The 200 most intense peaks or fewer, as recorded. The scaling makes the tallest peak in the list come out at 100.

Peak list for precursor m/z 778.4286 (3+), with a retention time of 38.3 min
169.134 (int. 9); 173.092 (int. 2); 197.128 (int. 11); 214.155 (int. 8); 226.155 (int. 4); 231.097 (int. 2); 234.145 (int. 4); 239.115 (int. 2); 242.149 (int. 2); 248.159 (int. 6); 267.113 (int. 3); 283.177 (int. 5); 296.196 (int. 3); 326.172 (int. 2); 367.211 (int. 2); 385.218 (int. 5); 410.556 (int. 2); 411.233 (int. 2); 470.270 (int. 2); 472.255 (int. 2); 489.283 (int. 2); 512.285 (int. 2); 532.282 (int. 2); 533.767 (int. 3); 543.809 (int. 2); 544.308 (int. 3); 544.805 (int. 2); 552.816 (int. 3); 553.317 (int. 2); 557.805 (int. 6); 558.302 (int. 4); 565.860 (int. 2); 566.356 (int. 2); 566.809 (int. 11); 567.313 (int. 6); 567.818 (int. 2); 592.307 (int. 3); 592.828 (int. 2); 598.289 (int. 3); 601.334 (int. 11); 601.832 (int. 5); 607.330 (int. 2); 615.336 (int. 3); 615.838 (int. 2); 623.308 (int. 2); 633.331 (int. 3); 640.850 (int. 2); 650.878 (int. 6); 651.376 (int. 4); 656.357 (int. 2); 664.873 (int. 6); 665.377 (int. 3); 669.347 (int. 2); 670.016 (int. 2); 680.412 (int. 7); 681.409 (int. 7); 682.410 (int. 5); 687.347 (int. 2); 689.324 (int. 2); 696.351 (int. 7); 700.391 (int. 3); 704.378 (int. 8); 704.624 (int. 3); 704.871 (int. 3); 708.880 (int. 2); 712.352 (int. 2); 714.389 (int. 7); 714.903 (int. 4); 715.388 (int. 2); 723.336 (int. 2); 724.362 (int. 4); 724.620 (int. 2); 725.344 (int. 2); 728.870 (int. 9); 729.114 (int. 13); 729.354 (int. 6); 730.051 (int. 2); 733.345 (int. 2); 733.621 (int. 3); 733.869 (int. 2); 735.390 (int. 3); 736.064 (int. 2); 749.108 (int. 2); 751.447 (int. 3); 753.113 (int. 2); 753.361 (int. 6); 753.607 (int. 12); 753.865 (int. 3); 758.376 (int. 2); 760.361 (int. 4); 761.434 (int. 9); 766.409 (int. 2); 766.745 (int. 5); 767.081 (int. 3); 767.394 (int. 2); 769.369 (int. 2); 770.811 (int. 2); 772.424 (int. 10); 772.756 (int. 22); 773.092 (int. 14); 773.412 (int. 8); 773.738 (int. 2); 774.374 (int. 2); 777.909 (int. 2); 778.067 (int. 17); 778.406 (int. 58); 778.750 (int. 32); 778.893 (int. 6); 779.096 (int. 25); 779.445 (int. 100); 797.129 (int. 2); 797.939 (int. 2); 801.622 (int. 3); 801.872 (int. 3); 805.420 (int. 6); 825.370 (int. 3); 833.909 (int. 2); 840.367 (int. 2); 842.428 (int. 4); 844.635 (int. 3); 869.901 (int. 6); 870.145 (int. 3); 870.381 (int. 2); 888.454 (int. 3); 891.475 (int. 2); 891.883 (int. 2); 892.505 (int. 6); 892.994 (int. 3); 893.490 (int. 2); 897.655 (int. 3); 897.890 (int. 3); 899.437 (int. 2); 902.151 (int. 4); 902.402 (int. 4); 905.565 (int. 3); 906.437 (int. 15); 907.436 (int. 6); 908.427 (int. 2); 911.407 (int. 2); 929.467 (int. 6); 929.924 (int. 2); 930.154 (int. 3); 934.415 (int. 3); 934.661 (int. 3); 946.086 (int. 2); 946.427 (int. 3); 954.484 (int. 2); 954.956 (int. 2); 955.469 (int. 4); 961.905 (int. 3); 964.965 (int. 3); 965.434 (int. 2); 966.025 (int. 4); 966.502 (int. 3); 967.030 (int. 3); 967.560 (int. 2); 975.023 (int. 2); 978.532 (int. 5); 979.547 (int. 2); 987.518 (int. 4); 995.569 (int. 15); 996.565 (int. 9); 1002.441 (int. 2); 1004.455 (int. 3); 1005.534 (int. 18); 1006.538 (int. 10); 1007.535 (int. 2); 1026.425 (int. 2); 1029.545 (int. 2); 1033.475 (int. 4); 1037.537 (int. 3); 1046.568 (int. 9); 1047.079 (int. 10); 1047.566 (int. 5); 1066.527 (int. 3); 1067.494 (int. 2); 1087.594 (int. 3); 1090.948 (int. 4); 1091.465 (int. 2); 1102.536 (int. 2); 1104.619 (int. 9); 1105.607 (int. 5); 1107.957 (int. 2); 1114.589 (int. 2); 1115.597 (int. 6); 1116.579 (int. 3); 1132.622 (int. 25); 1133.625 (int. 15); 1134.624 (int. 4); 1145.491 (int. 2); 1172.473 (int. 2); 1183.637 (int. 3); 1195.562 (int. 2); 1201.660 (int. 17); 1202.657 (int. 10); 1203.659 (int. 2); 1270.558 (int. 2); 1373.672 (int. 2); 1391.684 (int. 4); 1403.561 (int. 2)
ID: QITNTRPLAHPVVTTATFHTK, firm, 99%
Matched intensity: 37%; Protein's organism: Mus musculus; Measured neutral mass: 2332.264 Da; Stretches of unproven order: Q1-I2, T3-R6, P7-A9, V13-T14, T20-K21
Marked peaks:
b10: 1132.622
parent-NH3^3+: 772.756
y9: 1005.534
y11: 1201.660
b10 isotope: 1133.625
b9: 995.569
parent-NH3^3+ isotope: 773.092
internal-PV: 197.128
y11^2+: 601.334
b10^2+: 566.809
y11 isotope: 1202.657
parent-H2O^3+: 772.424
y9 isotope: 1006.538
y10: 1104.619
b9 isotope: 996.565
internal-PV-CO: 169.134
y19^2+: 1046.568
a2: 214.155
y6: 704.378
b6: 714.389
b12^2+: 664.873
b17-H2O^2+: 892.505
y7: 805.420
b10-H2O^2+: 557.805
b10^2+ isotope: 567.313
y2: 248.159
b10-NH3: 1115.597
b9-NH3: 978.532
y3: 385.218
y11^2+ isotope: 601.832
b10 2nd isotope: 1134.624
b10-H2O^2+ isotope: 558.302
b18-H2O^2+: 966.025
y9-H2O: 987.518
y10^2+: 552.816
b17-NH3^2+: 892.994
y10-H2O^2+ isotope: 544.308
y10-NH3: 1087.594
b11^2+: 615.336
internal-PVV: 296.196
y11-H2O: 1183.637
y8-H2O: 888.454
y5: 633.331
b12^2+ isotope: 665.377
b18-NH3^2+: 966.502
y10-H2O^2+: 543.809
b2: 242.149
b18^2+: 975.023
internal-TA: 173.092
b6 isotope: 715.388
y9 2nd isotope: 1007.535
y10-H2O^2+ 2nd isotope: 544.805
b17-NH3^2+ isotope: 893.490
b11^2+ isotope: 615.838
b10-H2O: 1114.589
y11 2nd isotope: 1203.659
y6-NH3: 687.347
b10^2+ 2nd isotope: 567.818
internal-HT: 239.115
y10^2+ isotope: 553.317
b12-NH3^2+: 656.357
y4: 532.282
y3-H2O: 367.211
b9-H2O^2+: 489.283
y11-NH3^2+: 592.828
b3-NH3: 326.172
Apparently also in the isolation window: SAEETGDARPETAMDHEHMTAAYPVEHSQLETHSK, charge 5, m/z 779.35; its peaks: y2 234.145, y8 929.467, y9 1066.527, y10 1195.562, y12 1391.684

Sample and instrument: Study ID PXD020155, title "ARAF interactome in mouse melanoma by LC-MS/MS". Sample organism: Mus musculus. Sample conditions: strain: NRAS-mutated mouse melanoma cells; material: cultured melanoma cells; medium: HAM F-12 with 10% fetal bovine serum; extract: anti-ARAF immunoprecipitation, on-bead tryptic digest. Digestion protease: trypsin. The instrument was Q Exactive HF-X, and the fragmentation method was HCD.